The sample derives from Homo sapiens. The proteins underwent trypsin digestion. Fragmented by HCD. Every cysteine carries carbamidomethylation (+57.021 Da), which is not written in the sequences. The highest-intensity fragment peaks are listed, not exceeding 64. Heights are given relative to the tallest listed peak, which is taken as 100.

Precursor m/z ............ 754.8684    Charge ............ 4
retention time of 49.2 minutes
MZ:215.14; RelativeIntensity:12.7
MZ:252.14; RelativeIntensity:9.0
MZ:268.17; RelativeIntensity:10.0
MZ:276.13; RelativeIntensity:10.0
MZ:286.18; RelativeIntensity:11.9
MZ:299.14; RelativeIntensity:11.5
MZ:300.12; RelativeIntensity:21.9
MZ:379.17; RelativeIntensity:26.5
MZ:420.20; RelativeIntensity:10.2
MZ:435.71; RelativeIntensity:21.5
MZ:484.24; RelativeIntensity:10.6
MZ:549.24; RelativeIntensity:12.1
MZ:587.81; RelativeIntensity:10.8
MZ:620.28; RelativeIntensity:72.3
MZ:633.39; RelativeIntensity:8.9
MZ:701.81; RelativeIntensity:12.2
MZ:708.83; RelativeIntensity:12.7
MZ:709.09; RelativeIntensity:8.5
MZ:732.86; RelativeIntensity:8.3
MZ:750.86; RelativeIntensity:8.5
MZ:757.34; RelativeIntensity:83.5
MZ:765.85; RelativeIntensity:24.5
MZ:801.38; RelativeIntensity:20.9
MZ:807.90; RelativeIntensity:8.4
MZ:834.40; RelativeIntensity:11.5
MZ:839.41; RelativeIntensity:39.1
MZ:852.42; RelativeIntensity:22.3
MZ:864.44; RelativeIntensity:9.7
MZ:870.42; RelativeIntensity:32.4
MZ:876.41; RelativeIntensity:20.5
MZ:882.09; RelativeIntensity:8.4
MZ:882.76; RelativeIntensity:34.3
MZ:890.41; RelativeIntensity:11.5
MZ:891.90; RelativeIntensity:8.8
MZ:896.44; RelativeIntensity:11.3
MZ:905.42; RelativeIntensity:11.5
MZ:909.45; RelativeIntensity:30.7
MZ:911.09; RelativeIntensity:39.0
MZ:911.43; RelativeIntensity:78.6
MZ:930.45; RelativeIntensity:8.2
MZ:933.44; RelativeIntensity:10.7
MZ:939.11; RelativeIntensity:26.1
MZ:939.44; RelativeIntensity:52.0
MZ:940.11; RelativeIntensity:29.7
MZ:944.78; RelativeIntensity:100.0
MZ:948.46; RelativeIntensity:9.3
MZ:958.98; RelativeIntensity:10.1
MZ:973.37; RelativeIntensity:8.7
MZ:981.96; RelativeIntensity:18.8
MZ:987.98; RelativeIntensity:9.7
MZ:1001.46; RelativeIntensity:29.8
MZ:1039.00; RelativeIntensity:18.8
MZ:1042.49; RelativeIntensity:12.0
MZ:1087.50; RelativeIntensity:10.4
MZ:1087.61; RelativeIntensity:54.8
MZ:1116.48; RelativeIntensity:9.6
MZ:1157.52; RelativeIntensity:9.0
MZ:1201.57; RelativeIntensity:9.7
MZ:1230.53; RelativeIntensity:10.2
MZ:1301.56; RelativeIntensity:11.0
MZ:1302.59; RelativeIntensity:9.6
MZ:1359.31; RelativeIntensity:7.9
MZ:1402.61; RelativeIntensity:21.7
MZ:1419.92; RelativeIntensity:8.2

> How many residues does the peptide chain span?
The peptide has 27 residues.

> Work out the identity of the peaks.
420.20 → y3 +NMR
549.24 → y4 +E
620.28 → y5 +A
757.34 → y6 +H
379.17 → y6^2
870.42 → y7 +I
435.71 → y7^2
1001.46 → y8 +M
1116.48 → y9 +D
1230.53 → y10 +N
1301.56 → y11 +A
1402.61 → y12 +T
701.81 → y12^2
765.85 → y13^2 +K
1201.57 → y21^2
801.38 → y21^3
882.09 → y23^3 +EL
911.09 → y24^3 +S
944.78 → y25^3 +T
708.83 → y25^4
286.18 → b3 +ALT
268.17 → b3-H2O
484.24 → b5-H2O
215.14 → int LT
709.09 → y25^4 isotope
911.43 → y24^3 isotope

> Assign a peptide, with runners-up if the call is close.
{"ALTSELANARDESKKTANDMIHAENMR": "99%"}